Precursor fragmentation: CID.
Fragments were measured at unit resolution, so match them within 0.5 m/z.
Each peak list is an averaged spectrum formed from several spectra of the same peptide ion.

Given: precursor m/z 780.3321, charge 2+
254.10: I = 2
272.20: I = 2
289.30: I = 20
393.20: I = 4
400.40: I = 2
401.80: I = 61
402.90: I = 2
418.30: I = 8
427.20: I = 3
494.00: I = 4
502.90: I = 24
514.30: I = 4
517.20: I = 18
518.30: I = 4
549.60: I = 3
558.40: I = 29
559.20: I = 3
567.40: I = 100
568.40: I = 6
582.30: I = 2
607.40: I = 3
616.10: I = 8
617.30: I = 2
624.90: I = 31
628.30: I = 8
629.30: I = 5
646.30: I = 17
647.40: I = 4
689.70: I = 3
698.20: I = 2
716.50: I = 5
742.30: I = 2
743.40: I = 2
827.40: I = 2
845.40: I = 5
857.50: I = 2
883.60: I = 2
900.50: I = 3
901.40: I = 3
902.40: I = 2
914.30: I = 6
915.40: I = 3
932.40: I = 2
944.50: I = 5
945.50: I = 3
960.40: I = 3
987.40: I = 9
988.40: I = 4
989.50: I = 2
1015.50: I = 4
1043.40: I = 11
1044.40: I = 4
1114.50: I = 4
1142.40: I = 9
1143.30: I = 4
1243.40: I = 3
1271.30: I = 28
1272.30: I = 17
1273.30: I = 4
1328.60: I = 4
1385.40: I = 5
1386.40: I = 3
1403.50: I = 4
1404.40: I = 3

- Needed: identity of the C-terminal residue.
  That is arginine (R).

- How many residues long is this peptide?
  It contains 14 residues.

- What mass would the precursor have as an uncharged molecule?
  Evaluating 2 × (m/z − 1.00728) gives 1558.650 Da.

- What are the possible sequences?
  Q[Gln->pyro-Glu]AEDESDREVEGGR (confidence 99%)

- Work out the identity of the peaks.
  272.20 = y3-NH3; 289.30 = y3; 401.80 = y7++; 418.30 = y4; 427.20 = b4; 502.90 = y9++; 517.20 = y5; 518.30 = y5 isotope; 558.40 = y10-H2O++; 567.40 = y10++; 624.90 = y11++; 628.30 = y6-H2O; 646.30 = y6; 647.40 = y6 isotope; 900.50 = y8-NH3; 914.30 = b8; 915.40 = b8 isotope; 987.40 = y9-NH3; 988.40 = y9-NH3 isotope; 1043.40 = b9; 1044.40 = b9 isotope; 1114.50 = a10; 1142.40 = b10; 1143.30 = b10 isotope; 1271.30 = b11; 1272.30 = b11 isotope; 1328.60 = b12; 1385.40 = b13; 1386.40 = b13 isotope

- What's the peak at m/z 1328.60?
  At m/z 1328.60: b12, corresponding to the first 12 residues (QAEDESDREVEG), charge 1+.